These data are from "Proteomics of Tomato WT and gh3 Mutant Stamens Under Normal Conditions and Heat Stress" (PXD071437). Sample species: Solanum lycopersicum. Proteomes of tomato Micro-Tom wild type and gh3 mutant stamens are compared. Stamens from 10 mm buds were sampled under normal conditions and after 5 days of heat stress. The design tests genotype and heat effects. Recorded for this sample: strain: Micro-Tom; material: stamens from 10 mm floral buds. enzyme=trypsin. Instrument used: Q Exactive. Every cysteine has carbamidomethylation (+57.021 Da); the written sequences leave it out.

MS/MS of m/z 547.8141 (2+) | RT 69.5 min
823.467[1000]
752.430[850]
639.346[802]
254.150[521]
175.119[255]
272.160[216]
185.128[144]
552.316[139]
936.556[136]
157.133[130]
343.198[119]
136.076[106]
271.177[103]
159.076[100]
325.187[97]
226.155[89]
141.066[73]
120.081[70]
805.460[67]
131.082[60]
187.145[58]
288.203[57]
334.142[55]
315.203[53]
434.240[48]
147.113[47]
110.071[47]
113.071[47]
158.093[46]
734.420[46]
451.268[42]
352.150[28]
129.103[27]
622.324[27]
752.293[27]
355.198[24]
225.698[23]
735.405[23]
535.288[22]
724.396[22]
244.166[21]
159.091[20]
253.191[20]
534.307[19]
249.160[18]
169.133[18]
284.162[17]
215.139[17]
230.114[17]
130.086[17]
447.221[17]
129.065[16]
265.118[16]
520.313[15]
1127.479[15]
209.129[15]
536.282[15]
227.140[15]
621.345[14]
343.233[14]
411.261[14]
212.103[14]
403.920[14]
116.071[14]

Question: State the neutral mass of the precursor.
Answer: It is 1093.614 Da, since (m/z − 1.00728) × 2 gives that value.

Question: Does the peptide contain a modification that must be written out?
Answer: None to report.

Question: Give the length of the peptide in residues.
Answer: Residue count: 10.

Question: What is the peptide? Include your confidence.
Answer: GTIALSTYLR [near certain]

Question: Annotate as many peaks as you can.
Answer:
* 131.08 = a2
* 136.08 = imm(Y)
* 141.07 = b2-H2O
* 157.13 = int. IA-CO
* 158.09 = y1-NH3
* 159.08 = b2
* 175.12 = y1
* 185.13 = int. IA
* 187.15 = int. TI-CO
* 215.14 = int. TI
* 244.17 = a3
* 254.15 = b3-H2O
* 265.12 = int. TY
* 271.18 = y2-NH3
* 272.16 = b3
* 288.20 = y2
* 315.20 = a4
* 325.19 = b4-H2O
* 334.14 = int. STY-H2O
* 343.20 = b4
* 352.15 = int. STY
* 434.24 = y3-NH3
* 451.27 = y3
* 534.31 = y4-H2O
* 535.29 = y4-NH3
* 552.32 = y4
* 622.32 = y5-NH3
* 639.35 = y5
* 734.42 = y6-H2O
* 735.41 = y6-NH3
* 752.43 = y6
* 805.46 = y7-H2O
* 823.47 = y7
* 936.56 = y8

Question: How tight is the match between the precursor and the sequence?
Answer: Against the calculated m/z of 547.8139, the error is +0.4 ppm.

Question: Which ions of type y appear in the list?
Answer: y1, y2, y3, y4, y5, y6, y7 and y8.

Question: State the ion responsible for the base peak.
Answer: The ion y7 gives the peak at m/z 823.467; it corresponds to the last 7 residues (ALSTYLR), charge 1+.

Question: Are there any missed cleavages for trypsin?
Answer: It has none.